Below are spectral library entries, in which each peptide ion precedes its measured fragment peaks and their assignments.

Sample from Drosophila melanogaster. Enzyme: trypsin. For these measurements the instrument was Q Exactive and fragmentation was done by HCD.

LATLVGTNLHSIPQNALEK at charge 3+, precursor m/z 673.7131
[101.071,80] [Imm-Q], [102.055,72] [Imm-E],
[110.072,396] [Imm-H], [120.081,261],
[129.102,174] [y1-H2O], [130.086,79] [y1-NH3],
[136.076,124], [147.113,140] [y1],
[157.134,293] [a2], [159.076,43],
[159.092,43], [159.113,186],
[169.133,52], [173.092,43],
[175.119,141], [178.134,42],
[183.113,64], [185.129,316] [b2],
[185.165,515], [187.072,35],
[187.108,50], [187.144,296],
[197.129,65], [201.123,77],
[204.134,40], [207.113,138],
[211.107,45], [213.160,219],
[215.139,159], [216.098,40],
[217.082,42], [226.119,53],
[228.134,288], [235.105,58],
[240.134,44], [240.171,48],
[242.150,38], [257.141,39],
[258.145,101] [y2-H2O], [268.165,252] [b3-H2O],
[273.119,52] [internal GTN], [276.155,97] [y2],
[282.181,49], [285.134,61],
[286.176,195] [b3], [300.197,36],
[320.169,36], [339.166,37],
[340.162,49] [internal PQN], [345.175,38],
[345.225,84], [353.255,80],
[375.203,171], [381.250,70] [b4-H2O],
[389.240,63] [y3], [404.698,84],
[411.198,69] [internal PQNA], [413.703,82],
[416.261,101], [432.198,48],
[460.281,34] [y4], [487.238,36],
[515.331,59], [523.262,37],
[524.283,47] [internal PQNAL], [560.772,48],
[568.807,46] [y10 2+], [592.286,95],
[593.338,40], [614.310,41],
[617.792,56], [622.335,41],
[631.336,100], [643.391,98],
[653.324,34] [internal PQNALE], [659.329,52],
[660.330,80], [689.339,999],
[705.368,47], [709.370,41],
[723.377,57], [752.400,46] [y14-H2O 2+],
[761.405,153] [y14 2+], [772.432,166],
[799.430,418] [y7], [802.433,56] [y15-NH3 2+],
[804.434,51], [805.426,66],
[810.938,175] [y15 2+], [822.442,60],
[826.399,226], [901.474,191],
[912.515,66] [y8], [918.006,47] [y17 2+],
[973.464,108], [999.548,135] [y9],
[1048.543,132], [1120.540,66],
[1135.573,551], [1137.609,64]
Certainty: 99%

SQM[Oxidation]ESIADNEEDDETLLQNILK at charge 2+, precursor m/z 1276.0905
[101.071,98] [Imm-Q], [105.066,100],
[129.102,153] [y1-H2O], [130.086,96] [y1-NH3],
[136.076,75], [147.113,244] [y1],
[173.128,88] [internal SI-CO], [195.076,97],
[199.071,101] [b2-NH3], [200.139,81] [internal NI-CO],
[201.123,65] [internal SI], [213.087,76],
[216.098,741] [b2], [228.134,133] [internal NI],
[242.149,97] [internal LQ], [243.108,148] [internal QN],
[249.090,156] [internal M[Oxidation]E-CO], [259.074,370] [internal M[Oxidation]E-H2O],
[260.197,383] [y2], [271.139,142],
[276.101,79] [internal QM[Oxidation]], [277.085,999] [internal M[Oxidation]E],
[282.107,93], [299.135,113] [b3-CH4SO],
[300.118,68], [304.095,79],
[310.085,72], [312.155,74],
[328.095,101], [339.165,75],
[341.218,66] [internal NIL], [345.121,121] [b3-H2O],
[346.105,575] [b3-NH3], [356.193,265] [internal LQN],
[363.132,669] [b3], [364.115,484] [internal M[Oxidation]ES],
[373.281,199] [y3], [387.134,92] [internal QM[Oxidation]E-H2O],
[388.115,148], [405.143,164] [internal QM[Oxidation]E],
[415.128,111], [428.176,137] [b4-CH4SO],
[431.197,101], [433.137,102],
[439.126,139], [441.282,68],
[457.138,163], [459.190,264],
[464.179,68] [a4], [469.277,189] [internal LLQN],
[470.296,109] [y4-NH3], [474.164,205] [b4-H2O],
[475.151,197] [b4-NH3], [487.324,653] [y4],
[492.175,534] [b4], [497.196,95],
[502.158,67], [508.151,92],
[515.206,125] [b5-CH4SO], [526.157,138],
[528.217,89], [543.182,148],
[544.172,158], [545.243,195],
[560.238,66], [561.195,469] [b5-H2O],
[562.191,124], [579.207,361] [b5],
[582.360,86], [597.372,123],
[598.358,263] [y5-NH3], [610.284,104],
[615.382,798] [y5], [628.293,80] [b6-CH4SO],
[639.243,76], [646.288,130],
[656.274,128], [657.261,152],
[663.258,87], [664.293,111] [a6],
[674.284,299] [b6-H2O], [692.295,147] [b6],
[728.466,754] [y6], [745.315,114] [b7-H2O],
[763.326,111] [b7], [841.550,311] [y7],
[942.598,324] [y8], [1071.646,198] [y9],
[1114.410,81], [1186.672,209] [y10],
[1187.661,73], [1301.705,246] [y11],
[1430.741,232] [y12], [1559.781,176] [y13],
[1673.822,217] [y14], [1788.844,268] [y15],
[1842.876,95], [1859.888,426] [y16],
[1972.988,93], [2061.013,94]
Certainty: 99%